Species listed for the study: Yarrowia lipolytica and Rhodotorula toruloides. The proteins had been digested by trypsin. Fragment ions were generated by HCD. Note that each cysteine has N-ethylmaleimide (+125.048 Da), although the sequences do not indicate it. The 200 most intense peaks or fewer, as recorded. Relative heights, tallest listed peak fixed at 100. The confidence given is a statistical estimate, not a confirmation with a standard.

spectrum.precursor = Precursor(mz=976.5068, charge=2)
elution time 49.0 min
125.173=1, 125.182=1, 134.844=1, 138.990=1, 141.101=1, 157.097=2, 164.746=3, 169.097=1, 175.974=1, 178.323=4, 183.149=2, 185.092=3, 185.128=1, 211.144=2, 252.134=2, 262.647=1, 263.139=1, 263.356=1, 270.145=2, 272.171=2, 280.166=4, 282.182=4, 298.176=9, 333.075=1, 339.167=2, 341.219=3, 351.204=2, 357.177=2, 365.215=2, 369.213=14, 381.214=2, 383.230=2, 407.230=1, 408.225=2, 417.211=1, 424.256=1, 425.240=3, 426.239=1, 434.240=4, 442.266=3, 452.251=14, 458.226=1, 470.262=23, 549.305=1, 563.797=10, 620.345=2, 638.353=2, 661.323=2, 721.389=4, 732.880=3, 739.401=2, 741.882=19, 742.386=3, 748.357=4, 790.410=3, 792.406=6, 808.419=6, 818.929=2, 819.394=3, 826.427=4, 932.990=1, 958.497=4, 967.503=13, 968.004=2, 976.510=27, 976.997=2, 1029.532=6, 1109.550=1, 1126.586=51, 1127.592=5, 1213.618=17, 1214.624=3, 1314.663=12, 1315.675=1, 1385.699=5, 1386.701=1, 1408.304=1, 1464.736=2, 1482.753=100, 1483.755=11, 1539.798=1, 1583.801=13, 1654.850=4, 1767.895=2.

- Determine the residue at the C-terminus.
  R = arginine.

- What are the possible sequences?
  1. SPLATPATSPPLASSSSQPR 99%

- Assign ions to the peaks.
  272.171 → y2
661.323 → y6
748.357 → y7
819.394 → y8
1029.532 → y10
1126.586 → y11
563.797 → y11++
1213.618 → y12
1314.663 → y13
1385.699 → y14
1482.753 → y15
741.882 → y15++
1583.801 → y16
792.406 → y16++
1654.850 → y17
932.990 → y19++
185.092 → b2
298.176 → b3
369.213 → b4
470.262 → b5
638.353 → b7
739.401 → b8
826.427 → b9
1109.550 → y11-NH3
1464.736 → y15-H2O
732.880 → y15-H2O++
280.166 → b3-H2O
351.204 → b4-H2O
452.251 → b5-H2O
549.305 → b6-H2O
620.345 → b7-H2O
721.389 → b8-H2O
808.419 → b9-H2O
157.097 → a2
341.219 → a4
442.266 → a5
967.503 → parent-H2O++
976.510 → parent++
141.101 → internal-PA-CO
169.097 → internal-PA
183.149 → internal-PL-CO
185.128 → internal-LA
211.144 → internal-PL
252.134 → internal-ATP-H2O
270.145 → internal-ATP
282.182 → internal-PLA
357.177 → internal-PATS
383.230 → internal-PLAT
742.386 → y15++ isotope
968.004 → parent-H2O++ isotope
1127.592 → y11 isotope
1214.624 → y12 isotope
1315.675 → y13 isotope
1386.701 → y14 isotope
1483.755 → y15 isotope

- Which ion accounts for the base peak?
  The peak at m/z 1482.753 belongs to y15, i.e. the last 15 residues (PATSPPLASSSSQPR), charge 1+.

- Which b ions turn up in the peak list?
  b2, b3, b4, b5, b7, b8 and b9.

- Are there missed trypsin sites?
  Count: 0.